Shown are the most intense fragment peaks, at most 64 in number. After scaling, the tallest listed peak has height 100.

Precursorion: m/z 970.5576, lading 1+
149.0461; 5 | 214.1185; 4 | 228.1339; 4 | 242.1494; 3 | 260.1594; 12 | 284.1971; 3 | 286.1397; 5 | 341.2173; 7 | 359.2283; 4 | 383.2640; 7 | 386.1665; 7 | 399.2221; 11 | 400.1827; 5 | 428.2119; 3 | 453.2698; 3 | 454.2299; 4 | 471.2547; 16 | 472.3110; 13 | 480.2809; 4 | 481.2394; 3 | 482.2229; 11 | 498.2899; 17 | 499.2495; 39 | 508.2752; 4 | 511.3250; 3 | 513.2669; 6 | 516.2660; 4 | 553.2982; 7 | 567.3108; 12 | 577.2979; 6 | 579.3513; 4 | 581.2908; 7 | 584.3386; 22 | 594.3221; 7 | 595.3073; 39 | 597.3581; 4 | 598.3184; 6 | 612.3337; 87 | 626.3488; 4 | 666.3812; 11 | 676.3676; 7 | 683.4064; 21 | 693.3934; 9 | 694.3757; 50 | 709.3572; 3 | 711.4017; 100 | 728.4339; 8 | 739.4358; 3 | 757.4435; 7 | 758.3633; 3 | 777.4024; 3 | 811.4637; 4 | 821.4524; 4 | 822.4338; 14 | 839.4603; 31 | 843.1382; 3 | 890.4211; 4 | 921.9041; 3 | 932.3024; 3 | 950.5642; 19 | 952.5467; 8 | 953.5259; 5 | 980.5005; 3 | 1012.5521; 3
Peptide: NVDGLLVQL
Match probability: 99%
PTMs: none
Calculated mass: 969.5495 Da
Precursor error: +0.9 ppm
Matched intensity: 76%
Backbone bonds with an ion: 6 of 8
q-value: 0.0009
From protein: Bifunctional methylenetetrahydrofolate dehydrogenase/cyclohydrolase, mitochondrial (MTHFD2, P13995)
Location: 125-133
Protein's organism: Homo sapiens
Observed mass: 969.550 Da
Interpreted peaks:
b2: 214.12
internal-VQ: 228.13
y2-H2O: 242.15
y2: 260.16
internal-GLL: 284.20
internal-DGL: 286.14
y3-H2O: 341.22
y3: 359.23
internal-GLLV: 383.26
b4: 386.17
internal-DGLL: 399.22
a5: 471.25
y4: 472.31
b5-H2O: 481.24
b5-NH3: 482.22
b5: 499.25
a6: 584.34
b6-H2O: 594.32
b6-NH3: 595.31
b6: 612.33
a7: 683.41
b7-H2O: 693.39
b7-NH3: 694.38
b7: 711.40
y7-H2O: 739.44
y7: 757.44
a8: 811.46
b8-H2O: 821.45
b8-NH3: 822.43
b8: 839.46
precursor-H2O: 952.55
precursor-NH3: 953.53

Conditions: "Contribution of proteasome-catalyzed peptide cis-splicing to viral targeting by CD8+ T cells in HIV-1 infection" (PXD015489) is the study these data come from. The biological material was derived from Homo sapiens. The study asks whether proteasome-catalyzed peptide cis-splicing generates HLA class I-bound HIV-1 epitopes on infected cells. HLA-I peptides were immunoprecipitated from HIV-1-infected and uninfected human cell lines (C8166 T cells and CD4.221 single HLA allele transfectants) and sequenced de novo by LC-MS/MS to find spliced viral peptides. Recorded for this sample: strain: C8166; material: T cell line cells; treatment: uninfected; extract: HLA class I-bound peptides (W6/32 immunoprecipitation). Digestion enzyme: none used. Mass spectrometer used: Orbitrap Fusion Lumos.